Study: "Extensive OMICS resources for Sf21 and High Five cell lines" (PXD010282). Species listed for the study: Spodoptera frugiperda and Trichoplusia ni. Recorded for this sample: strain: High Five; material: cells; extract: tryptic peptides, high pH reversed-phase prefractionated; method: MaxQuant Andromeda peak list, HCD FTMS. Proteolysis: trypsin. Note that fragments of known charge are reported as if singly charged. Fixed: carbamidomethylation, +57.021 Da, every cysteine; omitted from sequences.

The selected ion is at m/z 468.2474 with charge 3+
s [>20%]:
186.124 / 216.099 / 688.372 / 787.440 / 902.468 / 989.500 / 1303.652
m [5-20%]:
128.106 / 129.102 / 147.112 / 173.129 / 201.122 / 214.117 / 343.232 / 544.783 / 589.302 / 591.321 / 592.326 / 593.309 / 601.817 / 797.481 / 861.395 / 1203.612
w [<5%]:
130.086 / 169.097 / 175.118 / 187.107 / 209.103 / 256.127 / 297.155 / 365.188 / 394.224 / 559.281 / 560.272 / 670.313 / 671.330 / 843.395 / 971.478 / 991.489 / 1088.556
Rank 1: VTNVSDVVNRGDK, 99%
Elemental formula: C57H99N19O22
Error: -0.6 ppm
Bonds covered: 9 of 12
Stretches of unproven order: N9-D12
Peak assignments: 989.500 -> y9, 1303.652 -> y12, 186.124 -> NV-CO internal, 787.440 -> y7, 688.372 -> y6, 902.468 -> y8, 216.099 -> TN internal, 173.129 -> a2, 601.817 -> y11++, 201.122 -> b2, 589.302 -> y5, 214.117 -> NV internal, 147.112 -> y1, 544.783 -> y10++, 129.102 -> y1-H2O, 169.097 -> VS-H2O internal, 1088.556 -> y10, 394.224 -> y7++, 297.155 -> b3-H2O, 187.107 -> VS internal, 130.086 -> y1-NH3, 971.478 -> y9-H2O